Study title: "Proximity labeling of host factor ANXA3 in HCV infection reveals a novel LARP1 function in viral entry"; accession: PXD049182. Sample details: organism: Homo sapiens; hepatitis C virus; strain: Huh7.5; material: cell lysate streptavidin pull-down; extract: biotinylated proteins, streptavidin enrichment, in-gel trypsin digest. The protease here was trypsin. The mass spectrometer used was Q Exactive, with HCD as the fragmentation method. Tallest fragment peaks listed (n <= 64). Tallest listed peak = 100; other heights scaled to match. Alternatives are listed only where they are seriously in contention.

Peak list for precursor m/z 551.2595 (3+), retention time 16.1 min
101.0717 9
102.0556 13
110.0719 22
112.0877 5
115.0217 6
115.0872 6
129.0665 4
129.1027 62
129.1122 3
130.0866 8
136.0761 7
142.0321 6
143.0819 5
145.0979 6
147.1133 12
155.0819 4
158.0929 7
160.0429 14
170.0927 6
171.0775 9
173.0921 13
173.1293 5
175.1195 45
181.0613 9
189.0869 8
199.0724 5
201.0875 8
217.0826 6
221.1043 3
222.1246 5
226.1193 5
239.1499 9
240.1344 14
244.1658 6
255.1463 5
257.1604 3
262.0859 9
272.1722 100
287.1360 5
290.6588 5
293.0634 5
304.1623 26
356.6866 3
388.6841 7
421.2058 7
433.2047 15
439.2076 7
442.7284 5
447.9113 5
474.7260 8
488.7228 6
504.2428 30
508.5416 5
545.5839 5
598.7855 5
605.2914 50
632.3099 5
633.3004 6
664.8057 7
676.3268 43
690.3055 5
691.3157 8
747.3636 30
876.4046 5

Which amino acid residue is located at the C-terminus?
Arginine, written R.

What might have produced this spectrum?
KQKEM(ox)DEAATAEER [99%]

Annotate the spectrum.
175.12: y1+; 304.16: y2+; 433.20: y3+; 504.24: y4+; 605.29: y5+; 676.33: y6+; 747.36: y7+; 876.40: y8+; 257.16: b2+; 388.68: b6++; 488.72: b8++; 158.09: y1-NH3+; 287.14: y2-NH3+; 239.15: b2-H2O+; 240.13: b2-NH3+; 545.58: precursor-NH3+++; 101.07: imm(Q); 102.06: imm(E); 112.09: imm(R-NH3); 129.11: imm(R)